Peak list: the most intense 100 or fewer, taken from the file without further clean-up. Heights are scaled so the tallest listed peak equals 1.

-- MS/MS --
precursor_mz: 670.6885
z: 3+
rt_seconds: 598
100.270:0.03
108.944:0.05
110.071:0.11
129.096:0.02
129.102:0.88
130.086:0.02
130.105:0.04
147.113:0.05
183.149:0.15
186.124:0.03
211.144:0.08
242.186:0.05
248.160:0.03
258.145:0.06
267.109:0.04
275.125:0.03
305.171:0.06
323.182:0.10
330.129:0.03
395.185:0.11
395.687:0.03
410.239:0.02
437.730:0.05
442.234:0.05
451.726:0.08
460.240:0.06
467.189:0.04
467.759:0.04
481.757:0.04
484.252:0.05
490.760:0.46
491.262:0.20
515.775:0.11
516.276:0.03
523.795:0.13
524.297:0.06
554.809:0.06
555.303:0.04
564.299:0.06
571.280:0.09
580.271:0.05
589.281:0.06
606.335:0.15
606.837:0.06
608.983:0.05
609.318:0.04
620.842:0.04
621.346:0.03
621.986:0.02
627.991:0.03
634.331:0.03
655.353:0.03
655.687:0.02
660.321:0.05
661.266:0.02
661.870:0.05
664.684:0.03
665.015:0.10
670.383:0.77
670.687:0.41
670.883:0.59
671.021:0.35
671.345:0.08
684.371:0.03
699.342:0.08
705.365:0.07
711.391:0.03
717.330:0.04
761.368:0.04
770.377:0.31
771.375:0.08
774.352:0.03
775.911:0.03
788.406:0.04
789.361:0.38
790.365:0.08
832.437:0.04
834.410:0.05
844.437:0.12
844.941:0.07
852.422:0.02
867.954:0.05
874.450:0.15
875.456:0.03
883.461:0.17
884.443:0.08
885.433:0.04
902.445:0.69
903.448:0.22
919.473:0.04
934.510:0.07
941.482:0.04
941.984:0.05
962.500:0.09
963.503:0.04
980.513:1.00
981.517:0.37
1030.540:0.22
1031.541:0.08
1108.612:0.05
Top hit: KGHHEAEIKPLAQSHAT[Formyl]K, probability 0.50; alternatively KGHHEAELKPLAQSHAT[Formyl]K, probability 0.40
Precursor neutral mass: 2009.044 Da
Assigned peaks for the leading candidate: 980.513 is y9+, 129.102 is y1-H2O+, 902.445 is b8+, 490.760 is y9++, 670.687 is p+++, 789.361 is b7+, 981.517 is y9+ isotope, 671.021 is p+++ isotope, 770.377 is y7+, 1030.540 is b9+, 903.448 is b8+ isotope, 491.262 is y9++ isotope, 883.461 is y8+, 874.450 is a8+, 183.149 is int. PL-CO, 844.437 is y15++, 395.185 is b7++, 110.071 is Imm-H, 515.775 is b9++, 323.182 is b3+, 665.015 is p-NH3+++, 571.280 is y5+, 962.500 is y9-H2O+, 790.365 is b7+ isotope, 1031.541 is b9+ isotope, 771.375 is y7+ isotope, 884.443 is b8-H2O+, 451.726 is b8++, 699.342 is y6+, 211.144 is int. PL, 844.941 is y15++ isotope, 564.299 is b10++, 460.240 is b4+, 589.281 is b5+, 554.809 is y10++, 258.145 is y2-H2O+, 305.171 is b3-H2O+, 242.186 is int. IK, 484.252 is y4+, 660.321 is b6+, 147.113 is y1+, 867.954 is b16++, 1108.612 is y10+, 941.984 is y17++ isotope, 442.234 is y8++, 608.983 is y16+++, 609.318 is y16+++ isotope, 130.105 is y1-H2O+ isotope, 941.482 is y17++, 832.437 is b15++, 963.503 is y9-H2O+ isotope, 481.757 is y9-H2O++, 761.368 is a7+, 467.189 is int. HEAE, 267.109 is int. HE, 620.842 is b11++, 711.391 is y13++, 621.346 is b11++ isotope, 875.456 is a8+ isotope, 627.991 is y17+++, 664.684 is p-H2O+++, 275.125 is int. HH, 516.276 is b9++ isotope, 395.687 is b7++ isotope, 775.911 is y14++, 634.331 is int. PLAQSH, 330.129 is int. EAE, 186.124 is b2+, 410.239 is int. PLAQ, 130.086 is y1-NH3+

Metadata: The sample derives from Homo sapiens. Sample conditions: material: right atrium biopsy; clinical group: mitral valve regurgitation; fraction: 4. Digestion was done with trypsin. Instrument: Q Exactive (fragmentation by HCD).